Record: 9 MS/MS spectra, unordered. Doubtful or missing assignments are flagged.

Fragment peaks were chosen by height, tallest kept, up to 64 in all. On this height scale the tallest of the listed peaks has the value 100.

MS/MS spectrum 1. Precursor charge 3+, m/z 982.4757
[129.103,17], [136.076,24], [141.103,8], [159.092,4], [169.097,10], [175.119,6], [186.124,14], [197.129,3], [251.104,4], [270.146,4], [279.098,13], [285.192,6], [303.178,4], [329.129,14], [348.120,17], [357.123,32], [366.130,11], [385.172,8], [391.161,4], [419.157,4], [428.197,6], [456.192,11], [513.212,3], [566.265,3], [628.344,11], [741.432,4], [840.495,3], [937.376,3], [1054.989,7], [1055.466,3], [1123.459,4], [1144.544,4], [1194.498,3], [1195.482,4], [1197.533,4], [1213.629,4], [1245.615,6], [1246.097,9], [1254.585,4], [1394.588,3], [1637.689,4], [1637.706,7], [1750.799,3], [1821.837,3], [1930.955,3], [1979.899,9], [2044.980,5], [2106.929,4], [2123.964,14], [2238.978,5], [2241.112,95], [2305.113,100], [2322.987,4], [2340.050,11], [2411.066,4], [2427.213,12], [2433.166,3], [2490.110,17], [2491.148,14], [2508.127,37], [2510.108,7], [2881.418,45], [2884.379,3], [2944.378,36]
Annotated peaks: 175.119 y1+, 285.192 VGK internal, 329.129 a3+, 357.123 b3+, 428.197 a4+, 456.192 b4+, 513.212 b5+, 1054.989 y18++, 1144.544 y10-H2O+, 1245.615 y22++, 2044.980 y18-CH4SO+, 2241.112 y20-CH4SO+, 2305.113 y20+
Peptide: C(cam)N(-nh3)VVGKPVIC(cam)ATQMLESM(ox)TSNPRPTR, probability 20%; alternatively C(cam)N(-nh3)VVGKPVIC(cam)ATQM(ox)LESMTSNPRPTR, probability 15%
These differ only in where the modification sits.

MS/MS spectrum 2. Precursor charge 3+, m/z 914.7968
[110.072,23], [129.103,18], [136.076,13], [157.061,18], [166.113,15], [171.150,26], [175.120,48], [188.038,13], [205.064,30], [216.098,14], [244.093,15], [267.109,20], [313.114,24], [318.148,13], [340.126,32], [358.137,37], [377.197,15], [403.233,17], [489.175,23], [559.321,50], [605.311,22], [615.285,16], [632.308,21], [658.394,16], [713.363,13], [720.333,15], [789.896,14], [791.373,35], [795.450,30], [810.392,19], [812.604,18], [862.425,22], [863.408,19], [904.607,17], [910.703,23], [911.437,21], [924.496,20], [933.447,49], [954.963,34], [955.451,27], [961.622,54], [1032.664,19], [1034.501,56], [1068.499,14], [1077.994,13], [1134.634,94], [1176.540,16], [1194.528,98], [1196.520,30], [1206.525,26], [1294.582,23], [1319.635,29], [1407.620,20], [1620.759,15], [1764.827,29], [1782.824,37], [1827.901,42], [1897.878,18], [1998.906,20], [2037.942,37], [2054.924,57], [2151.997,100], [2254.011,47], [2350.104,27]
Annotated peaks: 110.072 H immonium, 129.103 y1-H2O+, 267.109 b2+, 961.622 y8+, 1032.664 y9+
Peptide: EHHVVSNASC(cam)TTNC(cam)LAPLVH(cam)VLVK, probability 35%

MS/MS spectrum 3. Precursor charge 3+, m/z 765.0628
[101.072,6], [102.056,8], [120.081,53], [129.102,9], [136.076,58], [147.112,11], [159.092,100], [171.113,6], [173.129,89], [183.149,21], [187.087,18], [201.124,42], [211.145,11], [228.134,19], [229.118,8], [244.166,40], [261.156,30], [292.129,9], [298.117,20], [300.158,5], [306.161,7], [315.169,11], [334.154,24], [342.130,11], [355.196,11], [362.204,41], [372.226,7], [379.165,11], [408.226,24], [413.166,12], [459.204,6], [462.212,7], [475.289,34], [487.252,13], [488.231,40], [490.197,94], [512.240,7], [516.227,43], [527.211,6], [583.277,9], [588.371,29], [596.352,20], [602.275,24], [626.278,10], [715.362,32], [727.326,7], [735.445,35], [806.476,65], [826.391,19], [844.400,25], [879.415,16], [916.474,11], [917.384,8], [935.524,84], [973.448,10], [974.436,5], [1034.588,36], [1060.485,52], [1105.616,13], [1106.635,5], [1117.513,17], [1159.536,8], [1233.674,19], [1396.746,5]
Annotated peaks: 102.056 E immonium, 120.081 F immonium, 129.102 y1-H2O+, 136.076 Y immonium, 147.112 y1+, 171.113 AV internal, 173.129 a2+, 201.124 b2+, 228.134 IN internal, 229.118 VQ(deam) internal, 261.156 y3+, 292.129 AYG internal, 300.158 EAV internal, 315.169 b3+, 342.130 PDE internal, 362.204 y4+, 413.166 PDEA internal, 475.289 y5+, 588.371 y6+, 727.326 b7+, 735.445 y7+, 806.476 y8+, 826.391 b8+, 879.415 b9-H2O+, 935.524 y9+, 1034.588 y10+, 1060.485 b10+, 1105.616 y11+, 1117.513 b11+, 1233.674 y13+, 1396.746 y14+
Peptide: SINPDEAVAYGAAVQ(deam)AFILTGGK, probability 99%

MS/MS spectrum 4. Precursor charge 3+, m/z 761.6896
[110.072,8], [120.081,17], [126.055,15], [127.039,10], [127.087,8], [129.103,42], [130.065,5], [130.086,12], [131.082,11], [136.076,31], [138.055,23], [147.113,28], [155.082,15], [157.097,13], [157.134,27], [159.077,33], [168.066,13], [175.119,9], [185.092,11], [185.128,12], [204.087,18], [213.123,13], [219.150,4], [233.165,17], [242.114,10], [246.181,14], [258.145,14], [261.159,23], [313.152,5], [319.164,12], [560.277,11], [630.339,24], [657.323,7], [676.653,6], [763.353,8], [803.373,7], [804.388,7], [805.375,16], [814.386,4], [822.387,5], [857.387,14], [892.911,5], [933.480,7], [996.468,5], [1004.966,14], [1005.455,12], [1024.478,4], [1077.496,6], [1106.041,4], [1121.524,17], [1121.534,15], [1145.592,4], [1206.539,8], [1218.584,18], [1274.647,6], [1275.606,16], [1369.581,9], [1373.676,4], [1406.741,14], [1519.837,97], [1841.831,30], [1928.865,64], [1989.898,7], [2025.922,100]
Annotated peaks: 129.103 y1-H2O+, 130.086 y1-NH3+, 131.082 a2+, 136.076 Y immonium, 147.113 y1+, 157.097 GV internal, 159.077 b2+, 185.092 PS internal, 242.114 PSG internal, 258.145 b3+, 313.152 PSGA internal, 319.164 y3+, 657.323 b8+, 763.353 y13++, 857.387 y15++, 892.911 y16++, 1077.496 y9+, 1206.539 y10+, 1841.831 y17+, 1928.865 y18+, 2025.922 y19+
Peptide: SAVPSGASTGVYEAC(cam)ELRD(me)GDK, probability 35%; alternatively SAVPSGASTGVYEAC(cam)E(me)LRDGDK, probability 30%; alternatively SAVPSGASTGVYEAC(cam)ELR(me)DGDK, probability 15%; alternatively SAVPSGASTGVYEAC(cam)ELRDGD(me)K, probability 5%
These differ only in where the modification sits.

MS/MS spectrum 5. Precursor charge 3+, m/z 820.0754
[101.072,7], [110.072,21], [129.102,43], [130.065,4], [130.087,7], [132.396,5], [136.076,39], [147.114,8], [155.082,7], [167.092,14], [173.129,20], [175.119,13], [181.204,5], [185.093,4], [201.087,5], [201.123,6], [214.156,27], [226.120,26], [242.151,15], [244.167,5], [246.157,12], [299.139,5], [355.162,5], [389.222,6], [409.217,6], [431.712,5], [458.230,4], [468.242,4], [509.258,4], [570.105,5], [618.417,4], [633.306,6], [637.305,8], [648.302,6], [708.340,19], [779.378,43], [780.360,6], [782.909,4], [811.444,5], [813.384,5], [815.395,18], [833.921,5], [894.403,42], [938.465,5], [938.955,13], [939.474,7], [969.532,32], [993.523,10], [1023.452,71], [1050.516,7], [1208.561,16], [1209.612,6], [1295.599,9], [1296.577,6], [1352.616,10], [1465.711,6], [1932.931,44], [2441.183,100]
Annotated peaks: 101.072 a1+, 110.072 H immonium, 136.076 Y immonium, 173.129 IS-CO internal, 175.119 y1+, 201.123 IS internal, 214.156 a2+, 242.151 b2+, 246.157 y2+, 355.162 PEQ internal, 389.222 b3+, 409.217 y3+, 468.242 PEQL internal, 637.305 y5+, 648.302 y12++, 708.340 y6+, 779.378 y7+, 782.909 b13++, 894.403 y8+, 938.465 y17++, 1023.452 y9+, 1050.516 b8+, 1208.561 y11+, 1295.599 y12+
Peptide: QLFH(cam)PEQLISGKEDAANNYAR, probability 40%; alternatively QLFHPEQLISGK(cam)EDAANNYAR, probability 25%
These differ only in where the modification sits.

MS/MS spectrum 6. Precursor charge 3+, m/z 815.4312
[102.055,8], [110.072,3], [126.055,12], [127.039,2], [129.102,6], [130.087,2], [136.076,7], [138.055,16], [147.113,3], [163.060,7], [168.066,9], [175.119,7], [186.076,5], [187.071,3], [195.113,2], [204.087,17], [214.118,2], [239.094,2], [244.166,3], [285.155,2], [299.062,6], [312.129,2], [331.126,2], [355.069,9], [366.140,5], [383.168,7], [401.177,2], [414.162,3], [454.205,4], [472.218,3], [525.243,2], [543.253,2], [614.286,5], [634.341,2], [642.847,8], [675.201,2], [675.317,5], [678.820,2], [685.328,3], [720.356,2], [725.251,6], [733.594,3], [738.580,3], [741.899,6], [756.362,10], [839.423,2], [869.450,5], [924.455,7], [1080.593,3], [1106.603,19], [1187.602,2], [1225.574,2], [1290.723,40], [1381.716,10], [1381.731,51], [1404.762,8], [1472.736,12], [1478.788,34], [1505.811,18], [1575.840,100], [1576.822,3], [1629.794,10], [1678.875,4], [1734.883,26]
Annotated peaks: 102.055 E immonium, 129.102 y1-H2O+, 130.087 y1-NH3+, 147.113 y1+, 195.113 PP internal, 214.118 AAA internal, 285.155 AAAA internal, 312.129 b5-H2O+, 383.168 b6-H2O+, 401.177 b6+, 454.205 b7-H2O+, 472.218 b7+, 525.243 b8-H2O+, 543.253 b8+, 614.286 b9+, 634.341 y11-NH3++, 642.847 y11++, 685.328 b10+, 756.362 b11+, 869.450 b12+, 1381.731 y12+, 1478.788 y13+, 1575.840 y14+
Peptide: SGGGAAAAAAALPPPPPISEEKDK(cam)GK, probability 15%; alternatively SGGGAAAAAAALPPPPPISEEK(cam)DKGK, probability 15%
These differ only in where the modification sits.

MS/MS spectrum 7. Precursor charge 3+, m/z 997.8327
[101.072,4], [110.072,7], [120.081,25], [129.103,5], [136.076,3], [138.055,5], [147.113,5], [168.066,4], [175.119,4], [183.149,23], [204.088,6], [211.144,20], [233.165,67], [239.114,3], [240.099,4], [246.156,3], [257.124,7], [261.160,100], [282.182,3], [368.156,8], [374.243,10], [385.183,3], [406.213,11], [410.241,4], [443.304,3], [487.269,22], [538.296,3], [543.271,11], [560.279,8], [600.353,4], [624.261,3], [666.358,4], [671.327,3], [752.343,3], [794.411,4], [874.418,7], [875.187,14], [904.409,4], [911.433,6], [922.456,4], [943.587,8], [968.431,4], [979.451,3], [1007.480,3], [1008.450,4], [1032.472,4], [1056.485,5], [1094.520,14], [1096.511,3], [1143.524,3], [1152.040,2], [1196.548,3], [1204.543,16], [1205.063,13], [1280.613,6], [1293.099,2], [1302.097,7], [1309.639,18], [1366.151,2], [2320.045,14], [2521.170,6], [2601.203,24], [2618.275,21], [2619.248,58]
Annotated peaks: 101.072 Q immonium, 110.072 H immonium, 120.081 F immonium, 129.103 y1-H2O+, 147.113 y1+, 183.149 LP-CO internal, 211.144 LP internal, 233.165 a2+, 257.124 QQ internal, 261.160 b2+, 282.182 PIA internal, 374.243 b3+, 385.183 QQQ internal, 406.213 y3+, 410.241 PIAQ internal, 538.296 PIAQQ internal, 543.271 y4+, 666.358 PIAQQQ internal, 671.327 y5+, 904.409 y14-NH3++, 968.431 y15-NH3++, 1032.472 y16-NH3++, 1056.485 y8+, 1096.511 y17-NH3++, 1204.543 y19++, 1309.639 y21++, 1366.151 y22++, 2320.045 y18-NH3+, 2521.170 y20+, 2601.203 y21-NH3+, 2618.275 y21+
Peptide: LFLPIAQQQQQQQQQQQ(deam)QQQHMQK, probability 30%; alternatively LFLPIAQQQQQQQQQQQQQ(deam)QHMQK, probability 25%; alternatively LFLPIAQQQQQQQQQQQQ(deam)QQHMQK, probability 25%
These differ only in where the modification sits.

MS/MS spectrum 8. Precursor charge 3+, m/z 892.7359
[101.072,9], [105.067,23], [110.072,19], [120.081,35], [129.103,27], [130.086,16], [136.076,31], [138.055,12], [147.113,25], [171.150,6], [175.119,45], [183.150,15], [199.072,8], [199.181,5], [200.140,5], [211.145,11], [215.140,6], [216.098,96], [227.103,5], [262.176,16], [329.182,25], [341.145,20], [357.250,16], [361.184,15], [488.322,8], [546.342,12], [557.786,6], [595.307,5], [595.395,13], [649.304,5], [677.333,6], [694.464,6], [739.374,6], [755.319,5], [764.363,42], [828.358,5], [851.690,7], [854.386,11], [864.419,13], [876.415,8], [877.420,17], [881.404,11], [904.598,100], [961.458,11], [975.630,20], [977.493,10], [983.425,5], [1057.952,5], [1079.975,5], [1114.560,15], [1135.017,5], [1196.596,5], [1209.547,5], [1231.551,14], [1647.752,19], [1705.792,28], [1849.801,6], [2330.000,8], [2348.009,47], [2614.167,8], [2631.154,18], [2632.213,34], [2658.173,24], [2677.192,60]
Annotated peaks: 101.072 Q immonium, 110.072 H immonium, 120.081 F immonium, 136.076 Y immonium, 175.119 y1+, 199.072 b2-NH3+, 216.098 b2+, 329.182 b3+, 361.184 y3+, 557.786 y9++, 739.374 y13-H2O++, 864.419 y7+, 977.493 y8+, 1114.560 y9+, 1196.596 y10-NH3+, 1849.801 y16+, 2330.000 y20-H2O+, 2348.009 y20+
Peptide: SQIFSTYSDNQPGVHIQVFEGER + a calcium ion in place of two protons (+37.947 Da) (site open), probability 40%

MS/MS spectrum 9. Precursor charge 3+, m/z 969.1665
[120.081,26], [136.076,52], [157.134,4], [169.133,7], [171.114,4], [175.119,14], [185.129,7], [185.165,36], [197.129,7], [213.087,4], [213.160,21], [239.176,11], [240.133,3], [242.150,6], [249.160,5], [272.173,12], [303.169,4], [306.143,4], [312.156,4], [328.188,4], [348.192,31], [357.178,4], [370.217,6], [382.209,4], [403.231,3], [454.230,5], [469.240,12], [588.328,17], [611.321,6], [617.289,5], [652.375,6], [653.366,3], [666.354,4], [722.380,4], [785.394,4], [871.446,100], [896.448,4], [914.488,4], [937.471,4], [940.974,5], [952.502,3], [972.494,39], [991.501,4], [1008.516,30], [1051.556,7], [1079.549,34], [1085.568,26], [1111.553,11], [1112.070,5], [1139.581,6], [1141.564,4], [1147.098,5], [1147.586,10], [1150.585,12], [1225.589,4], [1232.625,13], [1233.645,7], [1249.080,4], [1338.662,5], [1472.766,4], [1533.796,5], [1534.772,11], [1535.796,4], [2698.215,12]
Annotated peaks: 120.081 F immonium, 157.134 LA-CO internal, 171.114 GL internal, 175.119 y1+, 185.129 LA internal, 185.165 a2+, 213.160 b2+, 242.150 LQ internal, 272.173 y2+, 328.188 b3+, 357.178 LQD internal, 588.328 y5+, 666.354 b7-NH3+, 871.446 y8+, 940.974 y17++, 972.494 y9+, 1085.568 y10+, 1112.070 y20++, 1147.586 y21++, 1338.662 y25-NH3++
Peptide: VLDNGLATLQDLGTN(deam)FFLTPADMGKPR, probability 30%; alternatively VLDN(deam)GLATLQDLGTNFFLTPADMGKPR, probability 25%; alternatively VLDNGLATLQ(deam)DLGTNFFLTPADMGKPR, probability 10%
These differ only in where the modification sits.

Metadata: Sample organism: Trypanosoma brucei. Proteins were subjected to digestion with trypsin. MS/MS acquired on Q Exactive. Fragment peaks have been charge-reduced to 1+ wherever their charge could be determined.